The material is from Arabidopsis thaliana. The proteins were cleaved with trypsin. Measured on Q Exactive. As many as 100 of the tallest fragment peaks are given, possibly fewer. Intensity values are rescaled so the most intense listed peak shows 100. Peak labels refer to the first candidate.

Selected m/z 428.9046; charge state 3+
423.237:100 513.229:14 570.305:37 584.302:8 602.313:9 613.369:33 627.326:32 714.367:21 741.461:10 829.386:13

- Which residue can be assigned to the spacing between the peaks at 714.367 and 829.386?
  The gap is 115.019, which matches aspartate (D), residue mass 115.027.

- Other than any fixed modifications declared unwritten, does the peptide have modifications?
  Modifications to report: none.

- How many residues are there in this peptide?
  11 amino acid residues.

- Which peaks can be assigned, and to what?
  423.237 -> y3 | 570.305 -> y4 | 627.326 -> y5 | 714.367 -> y6 | 829.386 -> y7

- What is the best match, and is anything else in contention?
  IKTLDSGFFTR - confident, 99%

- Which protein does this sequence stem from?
  Violaxanthin de-epoxidase, chloroplastic (VDE1, Q39249), residues 252 to 262 (not unique: other genes encoding it, 2).

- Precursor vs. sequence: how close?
  Theory gives m/z 428.9031; the error is then +3.6 ppm.

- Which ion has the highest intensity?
  m/z 423.237 = y3; the last 3 residues (FTR), charge 1+.